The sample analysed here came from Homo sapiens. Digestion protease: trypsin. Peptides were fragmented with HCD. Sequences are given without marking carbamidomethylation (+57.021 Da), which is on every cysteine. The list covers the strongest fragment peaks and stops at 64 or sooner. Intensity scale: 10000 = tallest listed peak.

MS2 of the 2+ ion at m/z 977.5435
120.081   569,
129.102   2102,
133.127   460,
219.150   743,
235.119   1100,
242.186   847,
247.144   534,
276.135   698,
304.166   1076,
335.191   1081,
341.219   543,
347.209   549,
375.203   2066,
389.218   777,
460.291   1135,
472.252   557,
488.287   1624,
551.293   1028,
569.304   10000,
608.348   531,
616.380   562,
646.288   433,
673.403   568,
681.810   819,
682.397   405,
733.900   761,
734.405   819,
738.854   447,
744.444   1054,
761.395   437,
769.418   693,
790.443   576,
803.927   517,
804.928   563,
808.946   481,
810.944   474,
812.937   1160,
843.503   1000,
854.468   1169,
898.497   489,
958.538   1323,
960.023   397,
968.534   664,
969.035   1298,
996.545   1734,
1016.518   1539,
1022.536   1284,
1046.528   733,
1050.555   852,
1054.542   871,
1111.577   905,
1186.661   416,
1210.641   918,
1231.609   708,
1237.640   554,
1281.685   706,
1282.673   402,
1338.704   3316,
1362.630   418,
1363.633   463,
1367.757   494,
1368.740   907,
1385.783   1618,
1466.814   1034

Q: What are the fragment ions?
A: Imm-F 120.081, y1-H2O+ 129.102, a2+ 219.150, int PH 235.119, int LK 242.186, b2+ 247.144, int FGA 276.135, b3+ 304.166, y3+ 335.191, a4+ 347.209, b4+ 375.203, int FGAL 389.218, a5+ 460.291, y4+ 472.252, b5+ 488.287, y5-H2O+ 551.293, y5+ 569.304, b6+ 616.380, b7+ 673.403, y6+ 682.397, y15++ 733.900, y15++ 13C 734.405, b8+ 744.444, y7+ 769.418, y16++ 790.443, b9+ 843.503, y18++ 854.468, b10+ 958.538, precursor-H2O++ 968.534, precursor-NH3++ 969.035, y10+ 996.545, y11+ 1111.577, y12+ 1210.641, y13+ 1281.685, y14+ 1338.704, b15-H2O+ 1367.757, b15-NH3+ 1368.740, b15+ 1385.783, y15+ 1466.814

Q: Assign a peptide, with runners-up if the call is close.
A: VFGALKGAVDGGLSIPHSTK
Posterior probability: 0.99

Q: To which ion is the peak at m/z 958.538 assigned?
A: m/z 958.538 is labelled b10+, which refers to the first 10 residues (VFGALKGAVD), charge 1+.

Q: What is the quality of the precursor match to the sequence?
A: Using the theoretical m/z of 977.5415, one obtains an error of +2.1 ppm.

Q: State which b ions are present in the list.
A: b2, b3, b4, b5, b6, b7, b8, b9, b10 and b15.